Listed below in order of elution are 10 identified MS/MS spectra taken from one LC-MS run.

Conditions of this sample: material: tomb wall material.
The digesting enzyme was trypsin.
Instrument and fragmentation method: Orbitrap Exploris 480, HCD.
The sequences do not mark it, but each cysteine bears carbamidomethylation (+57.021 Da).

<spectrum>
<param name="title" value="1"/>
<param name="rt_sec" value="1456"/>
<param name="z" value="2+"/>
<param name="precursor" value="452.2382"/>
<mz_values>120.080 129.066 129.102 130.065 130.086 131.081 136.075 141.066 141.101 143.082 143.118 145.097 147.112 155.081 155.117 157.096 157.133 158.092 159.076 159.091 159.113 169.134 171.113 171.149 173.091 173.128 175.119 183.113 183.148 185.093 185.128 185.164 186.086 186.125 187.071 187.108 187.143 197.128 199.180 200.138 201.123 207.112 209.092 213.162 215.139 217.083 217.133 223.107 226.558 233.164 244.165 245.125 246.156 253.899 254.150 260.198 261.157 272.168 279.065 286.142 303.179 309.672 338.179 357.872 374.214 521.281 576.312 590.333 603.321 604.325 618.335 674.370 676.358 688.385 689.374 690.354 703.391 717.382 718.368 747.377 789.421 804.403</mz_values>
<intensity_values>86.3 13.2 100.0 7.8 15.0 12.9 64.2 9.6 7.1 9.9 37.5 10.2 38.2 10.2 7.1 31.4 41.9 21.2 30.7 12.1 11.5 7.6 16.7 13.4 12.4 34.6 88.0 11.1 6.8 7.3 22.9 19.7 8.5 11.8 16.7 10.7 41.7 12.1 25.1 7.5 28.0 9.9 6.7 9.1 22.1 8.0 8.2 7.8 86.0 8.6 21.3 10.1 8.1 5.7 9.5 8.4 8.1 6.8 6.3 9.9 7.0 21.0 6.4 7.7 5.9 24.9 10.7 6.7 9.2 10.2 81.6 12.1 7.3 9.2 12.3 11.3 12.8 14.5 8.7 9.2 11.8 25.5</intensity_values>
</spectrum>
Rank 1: VGEPFQAR
Chance of being right: 0.95
Intensity explained: 33%; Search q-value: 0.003
Marked peaks: 175.12 y1, 246.16 y2, 374.21 y3, 521.28 y4, 618.34 y5, 309.67 y5^2, 747.38 y6, 804.40 y7, 157.10 b2, 286.14 b3, 158.09 y1-17, 129.10 a2, 120.08 Imm-F

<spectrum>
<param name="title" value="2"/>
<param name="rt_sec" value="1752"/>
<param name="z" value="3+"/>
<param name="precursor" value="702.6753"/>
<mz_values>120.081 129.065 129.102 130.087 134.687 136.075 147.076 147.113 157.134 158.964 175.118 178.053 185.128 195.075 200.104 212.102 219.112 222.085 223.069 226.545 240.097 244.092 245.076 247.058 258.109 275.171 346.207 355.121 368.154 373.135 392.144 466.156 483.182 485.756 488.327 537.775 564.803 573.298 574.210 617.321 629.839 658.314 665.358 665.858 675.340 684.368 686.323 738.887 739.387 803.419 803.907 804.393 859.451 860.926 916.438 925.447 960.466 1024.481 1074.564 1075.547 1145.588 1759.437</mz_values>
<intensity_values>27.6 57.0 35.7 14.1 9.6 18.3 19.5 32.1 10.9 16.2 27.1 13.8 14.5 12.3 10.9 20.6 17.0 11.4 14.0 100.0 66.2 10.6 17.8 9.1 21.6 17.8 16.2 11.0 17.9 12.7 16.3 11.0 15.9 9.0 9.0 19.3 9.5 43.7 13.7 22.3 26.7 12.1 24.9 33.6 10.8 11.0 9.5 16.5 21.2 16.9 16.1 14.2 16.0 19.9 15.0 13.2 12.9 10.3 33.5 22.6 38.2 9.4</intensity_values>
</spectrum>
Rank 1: DEQDRFAVASQNKAEAAQK
Chance of being right: 0.90
Intensity explained: 30%; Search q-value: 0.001
Marked peaks: 147.11 y1, 275.17 y2, 346.21 y3, 617.32 y6, 859.45 y8, 1074.56 y10, 537.78 y10^2, 1145.59 y11, 573.30 y11^2, 245.08 b2, 373.14 b3, 916.44 b17^2, 129.10 y1-18, 130.09 y1-17, 485.76 y9-17^2, 355.12 b3-18, 120.08 Imm-F

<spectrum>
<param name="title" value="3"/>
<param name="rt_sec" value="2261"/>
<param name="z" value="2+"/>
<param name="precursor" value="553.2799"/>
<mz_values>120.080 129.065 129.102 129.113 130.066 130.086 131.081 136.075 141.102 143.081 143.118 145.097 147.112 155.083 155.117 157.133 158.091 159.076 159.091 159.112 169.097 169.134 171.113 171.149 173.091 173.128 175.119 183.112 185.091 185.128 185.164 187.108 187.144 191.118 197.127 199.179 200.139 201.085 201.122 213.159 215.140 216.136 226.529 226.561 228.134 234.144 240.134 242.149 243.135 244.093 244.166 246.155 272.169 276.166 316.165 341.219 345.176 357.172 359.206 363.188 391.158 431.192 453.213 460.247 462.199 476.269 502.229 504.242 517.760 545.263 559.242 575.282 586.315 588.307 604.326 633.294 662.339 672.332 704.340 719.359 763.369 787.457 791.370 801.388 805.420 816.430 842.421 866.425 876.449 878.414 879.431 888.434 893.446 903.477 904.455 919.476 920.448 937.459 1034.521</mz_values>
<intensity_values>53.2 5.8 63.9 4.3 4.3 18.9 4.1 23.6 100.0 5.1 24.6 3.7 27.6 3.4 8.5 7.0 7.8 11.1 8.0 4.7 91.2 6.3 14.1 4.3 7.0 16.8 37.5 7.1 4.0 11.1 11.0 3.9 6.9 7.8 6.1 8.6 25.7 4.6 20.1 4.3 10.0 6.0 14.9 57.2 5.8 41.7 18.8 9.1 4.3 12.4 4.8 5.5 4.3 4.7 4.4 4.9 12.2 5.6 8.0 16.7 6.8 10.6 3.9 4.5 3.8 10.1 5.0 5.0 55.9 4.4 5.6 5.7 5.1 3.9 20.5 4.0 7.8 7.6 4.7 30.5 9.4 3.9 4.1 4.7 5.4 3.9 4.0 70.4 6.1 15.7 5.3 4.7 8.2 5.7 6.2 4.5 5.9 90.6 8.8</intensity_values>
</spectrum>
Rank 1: APAFDQLESK
Chance of being right: 0.99
Intensity explained: 58%; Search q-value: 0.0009
Marked peaks: 147.11 y1, 234.14 y2, 363.19 y3, 476.27 y4, 604.33 y5, 719.36 y6, 866.43 y7, 937.46 y8, 1034.52 y9, 517.76 y9^2, 169.10 b2, 240.13 b3, 502.23 b5, 129.10 y1-18, 130.09 y1-17, 216.14 y2-18, 345.18 y3-18, 586.32 y5-18, 141.10 a2, 215.14 internal LE-28, 242.15 internal QL, 243.14 internal LE, 244.09 internal DQ, 316.17 internal PAF, 391.16 internal FDQ, 431.19 internal PAFD, 462.20 internal AFDQ, 504.24 internal FDQL, 672.33 internal PAFDQL, 120.08 Imm-F

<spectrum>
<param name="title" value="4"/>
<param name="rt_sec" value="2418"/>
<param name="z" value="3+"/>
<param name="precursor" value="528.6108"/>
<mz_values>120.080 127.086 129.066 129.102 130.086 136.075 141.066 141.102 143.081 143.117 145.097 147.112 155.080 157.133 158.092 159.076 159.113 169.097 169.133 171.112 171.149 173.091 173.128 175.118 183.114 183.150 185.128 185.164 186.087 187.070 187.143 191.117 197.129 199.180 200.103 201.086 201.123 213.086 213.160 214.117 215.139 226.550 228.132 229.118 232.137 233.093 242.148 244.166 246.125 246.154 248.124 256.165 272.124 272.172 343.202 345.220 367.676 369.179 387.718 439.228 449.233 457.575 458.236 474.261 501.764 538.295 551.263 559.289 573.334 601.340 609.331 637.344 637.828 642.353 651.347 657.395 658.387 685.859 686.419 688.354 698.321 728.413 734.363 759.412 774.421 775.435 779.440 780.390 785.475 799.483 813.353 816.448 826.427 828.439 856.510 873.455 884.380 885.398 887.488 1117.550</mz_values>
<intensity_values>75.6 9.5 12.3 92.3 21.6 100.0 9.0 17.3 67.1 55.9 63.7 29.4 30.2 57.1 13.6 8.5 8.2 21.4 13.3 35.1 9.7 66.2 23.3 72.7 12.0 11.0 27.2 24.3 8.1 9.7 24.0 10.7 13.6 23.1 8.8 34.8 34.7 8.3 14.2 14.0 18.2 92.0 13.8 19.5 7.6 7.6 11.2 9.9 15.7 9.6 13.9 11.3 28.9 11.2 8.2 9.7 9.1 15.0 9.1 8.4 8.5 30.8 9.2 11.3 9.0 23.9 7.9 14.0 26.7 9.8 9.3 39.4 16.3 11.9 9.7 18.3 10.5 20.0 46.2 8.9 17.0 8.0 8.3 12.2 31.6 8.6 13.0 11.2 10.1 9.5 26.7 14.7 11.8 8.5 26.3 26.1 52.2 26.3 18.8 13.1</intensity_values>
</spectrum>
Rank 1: AAAPGVDEVHVVYTR
Chance of being right: 0.99
Intensity explained: 19%; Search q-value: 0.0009
Marked peaks: 175.12 y1, 439.23 y3, 538.30 y4, 774.42 y6, 387.72 y6^2, 501.76 y8^2, 1117.55 y9, 559.29 y9^2, 685.86 y12^2, 457.58 y12^3, 143.08 b2, 214.12 b3, 158.09 y1-17, 136.08 Imm-Y

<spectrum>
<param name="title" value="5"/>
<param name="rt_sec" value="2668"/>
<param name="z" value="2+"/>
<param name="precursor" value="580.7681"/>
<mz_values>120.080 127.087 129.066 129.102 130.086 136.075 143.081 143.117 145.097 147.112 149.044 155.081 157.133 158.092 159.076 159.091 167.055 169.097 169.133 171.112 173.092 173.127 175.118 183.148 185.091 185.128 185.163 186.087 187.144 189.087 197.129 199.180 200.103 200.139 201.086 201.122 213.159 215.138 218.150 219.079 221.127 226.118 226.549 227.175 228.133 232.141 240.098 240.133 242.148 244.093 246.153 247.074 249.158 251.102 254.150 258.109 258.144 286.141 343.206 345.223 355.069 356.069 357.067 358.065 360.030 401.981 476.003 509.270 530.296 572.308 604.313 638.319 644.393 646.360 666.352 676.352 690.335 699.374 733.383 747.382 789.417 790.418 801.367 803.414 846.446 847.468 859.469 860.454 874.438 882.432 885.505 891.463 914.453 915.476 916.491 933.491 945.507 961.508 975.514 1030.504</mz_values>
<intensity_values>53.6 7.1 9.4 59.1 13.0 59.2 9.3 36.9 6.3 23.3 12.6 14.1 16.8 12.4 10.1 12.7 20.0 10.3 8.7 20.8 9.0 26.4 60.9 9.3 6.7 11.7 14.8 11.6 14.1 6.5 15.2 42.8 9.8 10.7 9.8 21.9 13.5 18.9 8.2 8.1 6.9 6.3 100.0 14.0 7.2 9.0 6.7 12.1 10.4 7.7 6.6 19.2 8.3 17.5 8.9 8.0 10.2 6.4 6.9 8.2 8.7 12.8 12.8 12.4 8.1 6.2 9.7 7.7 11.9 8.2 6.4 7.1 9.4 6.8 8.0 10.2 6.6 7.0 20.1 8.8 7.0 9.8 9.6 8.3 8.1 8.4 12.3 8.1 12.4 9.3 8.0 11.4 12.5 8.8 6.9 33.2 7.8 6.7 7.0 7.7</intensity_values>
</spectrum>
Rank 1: MDLYEYQAK
Chance of being right: 0.90
Intensity explained: 18%; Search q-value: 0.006
Marked peaks: 147.11 y1, 218.15 y2, 509.27 y4, 638.32 y5, 801.37 y6, 914.45 y7, 247.07 b2, 129.10 y1-18, 130.09 y1-17, 200.14 y2-18, 201.12 y2-17, 219.08 a2, 136.08 Imm-Y

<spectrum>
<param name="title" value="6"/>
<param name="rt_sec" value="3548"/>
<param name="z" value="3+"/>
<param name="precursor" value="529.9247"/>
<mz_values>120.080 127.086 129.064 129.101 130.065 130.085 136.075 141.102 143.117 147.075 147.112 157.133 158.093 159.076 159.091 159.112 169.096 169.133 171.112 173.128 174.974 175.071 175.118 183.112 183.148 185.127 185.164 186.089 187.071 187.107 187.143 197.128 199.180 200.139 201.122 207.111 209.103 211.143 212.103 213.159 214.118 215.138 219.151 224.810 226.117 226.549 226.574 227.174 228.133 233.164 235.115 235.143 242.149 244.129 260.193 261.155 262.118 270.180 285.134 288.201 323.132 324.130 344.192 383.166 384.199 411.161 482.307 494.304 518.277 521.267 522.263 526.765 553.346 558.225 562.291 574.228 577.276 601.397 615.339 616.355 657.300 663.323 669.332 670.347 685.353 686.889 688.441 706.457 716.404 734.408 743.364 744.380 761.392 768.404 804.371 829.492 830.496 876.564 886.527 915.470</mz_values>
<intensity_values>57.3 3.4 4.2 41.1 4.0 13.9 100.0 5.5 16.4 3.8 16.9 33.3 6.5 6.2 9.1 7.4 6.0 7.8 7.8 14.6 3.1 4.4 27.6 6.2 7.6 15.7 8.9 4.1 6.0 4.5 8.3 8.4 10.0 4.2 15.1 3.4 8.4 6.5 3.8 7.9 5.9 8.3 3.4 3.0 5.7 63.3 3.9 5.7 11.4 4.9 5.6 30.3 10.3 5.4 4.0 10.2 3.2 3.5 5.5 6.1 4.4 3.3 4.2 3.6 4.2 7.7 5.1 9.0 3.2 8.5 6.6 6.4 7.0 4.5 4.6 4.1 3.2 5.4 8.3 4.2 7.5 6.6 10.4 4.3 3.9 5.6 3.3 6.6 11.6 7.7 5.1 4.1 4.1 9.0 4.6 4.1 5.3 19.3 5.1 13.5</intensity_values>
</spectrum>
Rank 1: VYSDAHFVFFNNK
Chance of being right: 0.99
Intensity explained: 36%; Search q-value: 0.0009
Marked peaks: 147.11 y1, 261.16 y2, 522.26 y4, 669.33 y5, 768.40 y6, 915.47 y7, 526.77 y8^2, 562.29 y9^2, 663.32 y11^2, 129.10 y1-18, 130.09 y1-17, 244.13 y2-17, 235.14 a2, 324.13 internal DAH, 384.20 internal HFV, 411.16 internal SDAH, 120.08 Imm-F, 136.08 Imm-Y

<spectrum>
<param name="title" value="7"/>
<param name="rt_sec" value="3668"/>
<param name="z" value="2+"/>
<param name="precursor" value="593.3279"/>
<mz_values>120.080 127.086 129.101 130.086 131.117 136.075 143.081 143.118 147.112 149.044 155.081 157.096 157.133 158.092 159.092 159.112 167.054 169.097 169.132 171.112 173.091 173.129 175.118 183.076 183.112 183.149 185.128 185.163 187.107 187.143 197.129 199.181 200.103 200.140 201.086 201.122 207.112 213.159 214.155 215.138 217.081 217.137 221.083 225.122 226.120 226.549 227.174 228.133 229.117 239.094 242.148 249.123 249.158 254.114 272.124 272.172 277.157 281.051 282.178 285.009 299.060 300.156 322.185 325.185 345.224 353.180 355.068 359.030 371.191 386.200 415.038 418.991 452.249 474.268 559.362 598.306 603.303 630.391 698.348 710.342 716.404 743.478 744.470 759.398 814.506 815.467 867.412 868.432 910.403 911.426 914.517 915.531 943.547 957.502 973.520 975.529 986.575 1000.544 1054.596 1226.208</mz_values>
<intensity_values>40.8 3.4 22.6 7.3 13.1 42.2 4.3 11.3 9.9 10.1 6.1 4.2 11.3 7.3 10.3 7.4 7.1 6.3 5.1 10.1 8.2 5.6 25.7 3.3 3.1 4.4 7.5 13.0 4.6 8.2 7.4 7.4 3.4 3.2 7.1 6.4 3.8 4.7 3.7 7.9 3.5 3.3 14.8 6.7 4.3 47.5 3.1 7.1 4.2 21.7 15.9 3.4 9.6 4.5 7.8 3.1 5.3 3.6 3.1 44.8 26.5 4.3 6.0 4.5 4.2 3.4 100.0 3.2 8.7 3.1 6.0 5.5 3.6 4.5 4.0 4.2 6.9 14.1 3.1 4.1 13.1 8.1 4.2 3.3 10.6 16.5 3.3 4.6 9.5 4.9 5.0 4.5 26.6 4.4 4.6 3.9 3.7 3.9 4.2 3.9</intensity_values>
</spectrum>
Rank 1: EAAVVLEELGR
Chance of being right: 0.90
Intensity explained: 14%; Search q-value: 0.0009
Marked peaks: 175.12 y1, 345.22 y3, 474.27 y4, 603.30 y5, 716.40 y6, 815.47 y7, 914.52 y8, 201.09 b2, 272.12 b3, 371.19 b4, 158.09 y1-17, 183.08 b2-18, 254.11 b3-18, 353.18 b4-18, 452.25 b5-18, 173.09 a2

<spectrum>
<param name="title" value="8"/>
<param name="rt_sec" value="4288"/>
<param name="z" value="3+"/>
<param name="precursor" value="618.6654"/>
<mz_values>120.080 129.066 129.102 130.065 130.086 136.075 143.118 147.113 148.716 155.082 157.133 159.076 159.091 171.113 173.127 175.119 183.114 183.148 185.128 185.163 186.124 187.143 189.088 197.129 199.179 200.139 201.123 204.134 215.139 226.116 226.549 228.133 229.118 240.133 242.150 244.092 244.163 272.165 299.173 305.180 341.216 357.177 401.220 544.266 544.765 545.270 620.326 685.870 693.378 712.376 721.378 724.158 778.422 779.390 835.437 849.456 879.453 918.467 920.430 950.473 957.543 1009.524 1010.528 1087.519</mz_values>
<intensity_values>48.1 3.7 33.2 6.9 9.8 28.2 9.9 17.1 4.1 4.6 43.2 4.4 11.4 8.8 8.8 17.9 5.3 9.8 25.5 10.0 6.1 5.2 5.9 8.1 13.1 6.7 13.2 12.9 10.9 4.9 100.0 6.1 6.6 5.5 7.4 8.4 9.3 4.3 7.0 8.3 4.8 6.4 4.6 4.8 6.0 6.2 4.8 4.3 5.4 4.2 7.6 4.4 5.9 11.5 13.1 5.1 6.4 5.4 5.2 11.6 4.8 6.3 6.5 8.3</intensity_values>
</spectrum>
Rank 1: ALLDAGLLHGDCLTVTGK
Chance of being right: 0.99
Intensity explained: 35%; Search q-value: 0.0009
Marked peaks: 147.11 y1, 204.13 y2, 305.18 y3, 778.42 y7, 950.47 y9, 1087.52 y10, 544.27 y10^2, 685.87 y13^2, 721.38 y14^2, 835.44 y16^2, 185.13 b2, 129.10 y1-18, 130.09 y1-17, 186.12 y2-18, 712.38 y14-18^2, 157.13 a2, 242.15 internal AGL, 244.09 internal DAG, 357.18 internal LDAG, 544.77 y10^2 isotope, 545.27 y10^2 2nd isotope

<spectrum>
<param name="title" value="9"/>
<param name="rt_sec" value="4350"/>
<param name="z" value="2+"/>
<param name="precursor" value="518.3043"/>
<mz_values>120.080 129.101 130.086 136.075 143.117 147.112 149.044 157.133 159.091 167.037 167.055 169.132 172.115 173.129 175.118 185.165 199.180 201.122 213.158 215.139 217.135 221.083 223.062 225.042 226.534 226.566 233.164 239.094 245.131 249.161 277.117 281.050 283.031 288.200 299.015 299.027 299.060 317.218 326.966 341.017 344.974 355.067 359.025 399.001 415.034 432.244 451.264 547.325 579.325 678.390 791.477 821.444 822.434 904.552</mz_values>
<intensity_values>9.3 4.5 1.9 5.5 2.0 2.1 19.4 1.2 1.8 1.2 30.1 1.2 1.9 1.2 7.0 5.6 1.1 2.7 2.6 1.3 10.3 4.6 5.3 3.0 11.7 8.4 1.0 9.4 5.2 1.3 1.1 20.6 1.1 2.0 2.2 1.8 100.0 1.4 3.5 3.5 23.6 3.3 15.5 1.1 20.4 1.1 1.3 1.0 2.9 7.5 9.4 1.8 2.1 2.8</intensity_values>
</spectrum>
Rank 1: MLIVAGYLR
Chance of being right: 0.90
Intensity explained: 14%; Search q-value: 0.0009
Marked peaks: 175.12 y1, 288.20 y2, 451.26 y3, 579.33 y5, 678.39 y6, 791.48 y7, 904.55 y8, 245.13 b2, 217.14 a2, 136.08 Imm-Y

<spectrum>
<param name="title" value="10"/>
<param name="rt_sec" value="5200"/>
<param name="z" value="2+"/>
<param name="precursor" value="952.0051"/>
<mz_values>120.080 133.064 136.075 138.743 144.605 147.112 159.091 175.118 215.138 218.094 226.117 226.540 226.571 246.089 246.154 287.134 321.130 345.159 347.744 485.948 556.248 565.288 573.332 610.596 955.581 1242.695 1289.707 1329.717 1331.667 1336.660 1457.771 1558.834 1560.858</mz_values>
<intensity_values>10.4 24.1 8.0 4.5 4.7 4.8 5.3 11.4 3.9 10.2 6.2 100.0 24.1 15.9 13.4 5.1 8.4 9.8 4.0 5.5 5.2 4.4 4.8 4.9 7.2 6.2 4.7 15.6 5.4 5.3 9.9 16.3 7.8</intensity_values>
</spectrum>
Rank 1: NMVTGASTADLGLVLVDAR
Chance of being right: 0.99
Intensity explained: 33%; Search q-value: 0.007
Marked peaks: 175.12 y1, 246.15 y2, 573.33 y5, 955.58 y9, 1242.70 y12, 1329.72 y13, 1457.77 y15, 1558.83 y16, 246.09 b2, 345.16 b3, 556.25 b6-18, 218.09 a2